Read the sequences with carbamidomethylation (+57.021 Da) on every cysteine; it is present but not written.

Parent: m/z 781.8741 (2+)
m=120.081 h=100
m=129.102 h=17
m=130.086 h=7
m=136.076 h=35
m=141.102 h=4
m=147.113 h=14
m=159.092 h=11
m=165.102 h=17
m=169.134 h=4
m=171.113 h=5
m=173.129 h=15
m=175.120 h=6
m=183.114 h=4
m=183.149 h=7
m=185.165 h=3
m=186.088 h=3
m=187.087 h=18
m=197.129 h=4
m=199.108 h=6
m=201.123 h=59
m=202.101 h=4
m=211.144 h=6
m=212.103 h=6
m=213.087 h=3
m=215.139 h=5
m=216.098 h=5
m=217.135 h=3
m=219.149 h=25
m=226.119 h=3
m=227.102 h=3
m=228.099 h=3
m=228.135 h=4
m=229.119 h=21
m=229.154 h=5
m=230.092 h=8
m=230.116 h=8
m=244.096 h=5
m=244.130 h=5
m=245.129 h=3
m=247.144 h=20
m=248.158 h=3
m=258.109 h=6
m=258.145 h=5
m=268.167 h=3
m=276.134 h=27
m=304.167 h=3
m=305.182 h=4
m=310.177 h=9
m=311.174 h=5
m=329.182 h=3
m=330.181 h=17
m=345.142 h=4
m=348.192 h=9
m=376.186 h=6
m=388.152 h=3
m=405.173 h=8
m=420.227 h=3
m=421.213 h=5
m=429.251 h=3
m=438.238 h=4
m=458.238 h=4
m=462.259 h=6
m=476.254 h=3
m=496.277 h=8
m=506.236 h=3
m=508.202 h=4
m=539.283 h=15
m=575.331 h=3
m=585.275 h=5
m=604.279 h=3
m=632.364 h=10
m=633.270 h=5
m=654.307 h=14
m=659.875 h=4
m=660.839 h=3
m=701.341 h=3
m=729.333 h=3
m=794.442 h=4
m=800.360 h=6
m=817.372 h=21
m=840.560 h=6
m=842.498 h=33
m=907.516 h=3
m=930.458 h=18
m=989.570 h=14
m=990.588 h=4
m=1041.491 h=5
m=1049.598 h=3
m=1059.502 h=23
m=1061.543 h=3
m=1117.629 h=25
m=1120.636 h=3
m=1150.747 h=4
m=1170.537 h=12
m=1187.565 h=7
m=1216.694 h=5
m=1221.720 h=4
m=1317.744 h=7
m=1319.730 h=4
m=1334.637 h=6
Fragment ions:
- 147.11: y1 +K
- 310.18: y2 +Y
- 438.24: y3 +Q
- 539.28: y4 +T
- 654.31: y5 +D
- 817.37: y6 +Y
- 930.46: y7 +L
- 1059.50: y8 +E
- 1187.57: y9 +Q
- 1334.64: y10 +F
- 229.12: b2 +DI
- 376.19: b3 +F
- 129.10: y1-H2O
- 130.09: y1-NH3
- 420.23: y3-H2O
- 421.21: y3-NH3
- 1041.49: y8-H2O
- 1170.54: y9-NH3
- 585.28: y9-H2O²⁺
- 201.12: a2
- 348.19: a3
- 212.10: internal-TQ-H2O
- 230.12: internal-TQ
- 258.11: internal-QE
- 276.13: internal-FQ
- 345.14: internal-DTQ
- 508.20: internal-YDTQ
- 120.08: imm(F)
- 136.08: imm(Y)
Putative peptide: DIFQELYDTQYK
Probability: 0.99
Modifications: none
Elemental formula: C72H103N15O24
Intensity explained: 51%
Bonds covered: 10 of 11
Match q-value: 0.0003
Source protein: Isocitrate dehydrogenase [NADP] (IDP2, A0ABP0C241)
Protein positions: 239-250
Order not shown by the fragments: D1-I2
Likely co-fragmented peptide: FVTVGAFPIGIDVTK (2+, m/z 782.44): b2 247.14, y4 462.26, y6 632.36, y8 842.50, y9 989.57, y11 1117.63, y12 1216.69, y13 1317.74

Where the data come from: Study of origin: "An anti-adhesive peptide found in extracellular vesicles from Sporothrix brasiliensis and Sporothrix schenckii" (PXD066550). The biological source of the sample is Sporothrix sp. Proteolysis was carried out with trypsin. MS instrument: Orbitrap Exploris 480 | fragmentation: HCD.